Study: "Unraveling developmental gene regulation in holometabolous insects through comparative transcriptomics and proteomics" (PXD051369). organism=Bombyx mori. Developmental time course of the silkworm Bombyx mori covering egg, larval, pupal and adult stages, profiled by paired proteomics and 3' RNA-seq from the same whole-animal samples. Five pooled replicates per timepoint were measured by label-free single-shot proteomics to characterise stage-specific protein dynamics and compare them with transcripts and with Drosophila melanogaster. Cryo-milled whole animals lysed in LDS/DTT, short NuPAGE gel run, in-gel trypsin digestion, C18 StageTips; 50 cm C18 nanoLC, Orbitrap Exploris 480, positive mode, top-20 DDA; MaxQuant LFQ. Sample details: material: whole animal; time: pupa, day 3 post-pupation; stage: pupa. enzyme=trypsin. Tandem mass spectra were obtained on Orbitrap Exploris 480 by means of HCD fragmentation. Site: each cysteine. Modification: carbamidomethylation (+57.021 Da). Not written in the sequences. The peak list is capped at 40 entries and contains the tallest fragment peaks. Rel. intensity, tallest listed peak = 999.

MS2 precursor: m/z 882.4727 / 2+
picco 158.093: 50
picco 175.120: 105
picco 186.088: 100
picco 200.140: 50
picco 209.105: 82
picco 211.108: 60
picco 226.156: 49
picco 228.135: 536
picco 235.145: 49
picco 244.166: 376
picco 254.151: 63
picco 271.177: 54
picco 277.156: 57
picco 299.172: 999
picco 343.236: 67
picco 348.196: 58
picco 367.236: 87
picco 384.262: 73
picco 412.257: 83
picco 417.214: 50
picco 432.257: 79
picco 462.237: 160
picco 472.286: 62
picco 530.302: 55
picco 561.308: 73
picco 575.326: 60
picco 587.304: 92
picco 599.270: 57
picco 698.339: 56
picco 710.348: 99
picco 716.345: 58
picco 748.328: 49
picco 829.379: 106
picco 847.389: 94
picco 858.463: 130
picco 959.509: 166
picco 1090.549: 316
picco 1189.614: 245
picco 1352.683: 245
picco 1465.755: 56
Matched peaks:
244.166 y2 +PK
343.236 y3 +V
587.304 y5 +DE
858.463 y8 +GTI
959.509 y9 +T
1090.549 y10 +M
1189.614 y11 +V
1352.683 y12 +Y
1465.755 y13 +L
228.135 b2 +IN
299.172 b3 +A
412.257 b4 +L
575.326 b5 +Y
226.156 y2-H2O
211.108 b2-NH3
200.140 a2
271.177 a3
384.262 a4
158.093 internal NA-CO
186.088 internal NA
277.156 internal LY
348.196 internal ALY
462.237 internal NALY
Possible identities:
  INALYVMTGTIDEVPK (very likely)
Theoretical neutral mass: 1762.9175 Da | Precursor error: +7.5 ppm | Backbone bonds with an ion: 10 of 15 | Organism: Bombyx mori | Stretches of unproven order: I1-N2, G9-I11, D12-E13, P15-K16